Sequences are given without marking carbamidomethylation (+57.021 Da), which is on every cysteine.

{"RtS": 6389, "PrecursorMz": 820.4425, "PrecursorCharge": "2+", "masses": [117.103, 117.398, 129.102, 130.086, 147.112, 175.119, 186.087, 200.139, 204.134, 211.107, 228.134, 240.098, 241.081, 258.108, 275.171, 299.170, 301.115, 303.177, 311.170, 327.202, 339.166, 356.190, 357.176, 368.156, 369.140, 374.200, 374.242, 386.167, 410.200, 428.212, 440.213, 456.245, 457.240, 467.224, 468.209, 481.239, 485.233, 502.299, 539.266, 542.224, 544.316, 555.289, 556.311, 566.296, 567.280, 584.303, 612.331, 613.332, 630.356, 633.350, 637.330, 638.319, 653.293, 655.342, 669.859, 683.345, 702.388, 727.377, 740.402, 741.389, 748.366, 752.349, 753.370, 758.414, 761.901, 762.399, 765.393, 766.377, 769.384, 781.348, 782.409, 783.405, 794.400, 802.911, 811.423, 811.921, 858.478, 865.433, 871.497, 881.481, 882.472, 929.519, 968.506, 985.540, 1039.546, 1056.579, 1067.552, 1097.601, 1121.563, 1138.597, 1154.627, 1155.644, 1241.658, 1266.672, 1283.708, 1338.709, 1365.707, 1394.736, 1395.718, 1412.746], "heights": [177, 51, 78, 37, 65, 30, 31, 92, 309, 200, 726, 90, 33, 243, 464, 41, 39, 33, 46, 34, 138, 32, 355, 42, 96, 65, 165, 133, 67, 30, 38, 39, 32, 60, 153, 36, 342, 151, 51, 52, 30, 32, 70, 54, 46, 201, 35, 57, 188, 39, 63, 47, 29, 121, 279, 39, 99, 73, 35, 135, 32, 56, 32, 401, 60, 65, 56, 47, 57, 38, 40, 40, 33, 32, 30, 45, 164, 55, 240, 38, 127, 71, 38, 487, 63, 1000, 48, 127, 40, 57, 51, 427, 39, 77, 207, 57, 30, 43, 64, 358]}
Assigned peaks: 147.112 is y1 +K, 204.134 is y2 +G, 275.171 is y3 +A, 374.242 is y4 +V, 502.299 is y5 +Q, 630.356 is y6 +Q, 758.414 is y7 +Q, 871.497 is y8 +I, 985.540 is y9 +N, 1056.579 is y10 +A, 1155.644 is y11 +V, 1283.708 is y12 +Q, 1412.746 is y13 +E, 228.134 is b2 +VQ, 357.176 is b3 +E, 485.233 is b4 +Q, 584.303 is b5 +V, 655.342 is b6 +A, 769.384 is b7 +N, 882.472 is b8 +I, 1365.707 is b12, 129.102 is y1-H2O, 130.086 is y1-NH3, 613.332 is y6-NH3, 741.389 is y7-NH3, 968.506 is y9-NH3, 1039.546 is y10-NH3, 1266.672 is y12-NH3, 1394.736 is y13-H2O, 1395.718 is y13-NH3, 761.901 is y14-H2O 2+, 762.399 is y14-NH3 2+, 211.107 is b2-NH3, 339.166 is b3-H2O, 467.224 is b4-H2O, 468.209 is b4-NH3, 566.296 is b5-H2O, 567.280 is b5-NH3, 637.330 is b6-H2O, 638.319 is b6-NH3, 865.433 is b8-NH3, 1121.563 is b10-NH3, 200.139 is a2, 457.240 is a4, 556.311 is a5, 811.921 is prec-NH3 2+, 186.087 is int AN, 240.098 is int QE-H2O, 258.108 is int QE, 299.170 is int QVA, 356.190 is int NIQ, 368.156 is int QEQ-H2O, 386.167 is int QEQ, 428.212 is int EQVA
Proposed sequence: VQEQVANIQQQVAGK (secure, 99%)
Modified residues: none | Chemical formula: C69H118N22O24 | Monoisotopic mass: 1638.8689 Da | Precursor mass error: +0.9 ppm | Matched intensity: 77% | Bonds covered: 13 of 14 | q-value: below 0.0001 | Neutral mass: 1638.870 Da | Stretches of unproven order: V1-Q2

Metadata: Sample conditions: organism: Synechococcus; treatment: uninfected. The proteins had been digested by trypsin. Acquisition details: instrument Q Exactive, fragmentation HCD.